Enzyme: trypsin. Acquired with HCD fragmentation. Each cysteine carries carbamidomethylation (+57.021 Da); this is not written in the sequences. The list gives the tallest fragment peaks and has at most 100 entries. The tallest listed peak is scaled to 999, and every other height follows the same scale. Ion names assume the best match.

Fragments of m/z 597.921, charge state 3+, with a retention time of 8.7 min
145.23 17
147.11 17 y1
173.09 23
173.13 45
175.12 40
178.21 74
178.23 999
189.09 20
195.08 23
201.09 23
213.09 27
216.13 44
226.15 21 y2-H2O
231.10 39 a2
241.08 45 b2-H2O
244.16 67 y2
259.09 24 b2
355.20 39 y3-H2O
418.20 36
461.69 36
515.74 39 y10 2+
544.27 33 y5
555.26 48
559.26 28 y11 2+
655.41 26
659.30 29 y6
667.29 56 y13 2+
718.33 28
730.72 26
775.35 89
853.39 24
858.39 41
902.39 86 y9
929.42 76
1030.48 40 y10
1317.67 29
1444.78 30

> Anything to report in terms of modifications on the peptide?
The answer is no.

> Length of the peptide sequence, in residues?
A total of 17 residues.

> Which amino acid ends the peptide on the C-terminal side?
Residue: lysine (K).

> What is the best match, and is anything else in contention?
  EEAESESKGDADGNEPK - confident

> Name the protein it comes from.
DEAD-box ATP-dependent RNA helicase 42 (RH42, Q8H0U8), residues 297 to 313; the same sequence is also encoded elsewhere (other genes: 2).

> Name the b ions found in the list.
b2.

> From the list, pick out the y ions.
y1, y2, y5, y6, y9, y10, y11 and y13.